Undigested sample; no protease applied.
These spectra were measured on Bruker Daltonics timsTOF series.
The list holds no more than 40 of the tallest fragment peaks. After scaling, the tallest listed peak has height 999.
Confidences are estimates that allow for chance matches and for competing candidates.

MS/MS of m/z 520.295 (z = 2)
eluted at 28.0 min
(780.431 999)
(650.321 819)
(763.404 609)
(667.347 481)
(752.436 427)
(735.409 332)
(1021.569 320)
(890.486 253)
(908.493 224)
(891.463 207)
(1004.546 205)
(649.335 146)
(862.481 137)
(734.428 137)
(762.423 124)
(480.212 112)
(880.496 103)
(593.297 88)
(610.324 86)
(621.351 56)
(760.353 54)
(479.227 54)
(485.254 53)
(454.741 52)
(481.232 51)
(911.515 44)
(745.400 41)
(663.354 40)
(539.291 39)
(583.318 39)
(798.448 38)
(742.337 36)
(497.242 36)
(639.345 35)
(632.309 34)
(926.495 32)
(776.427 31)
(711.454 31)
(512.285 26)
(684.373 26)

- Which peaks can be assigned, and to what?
    454.74 b8²⁺
  479.23 b4-H2O
  480.21 b4-NH3
  497.24 b4
  539.29 internal PRDIG
  593.30 b5-NH3
  610.32 b5
  639.35 a6
  649.34 b6-H2O
  650.32 b6-NH3
  667.35 b6
  752.44 a7
  762.42 b7-H2O
  763.40 b7-NH3
  780.43 b7
  880.50 a8
  890.49 b8-H2O
  891.46 b8-NH3
  908.49 b8
  911.52 y8

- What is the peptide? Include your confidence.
  QPRDIGLQI
Reliability: 0.99
Other possibilities: none

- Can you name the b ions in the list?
  b4, b5, b6, b7 and b8.

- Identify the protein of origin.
  Interferon-induced GTP-binding protein Mx2 (MX2, P20592), residues 237 to 245.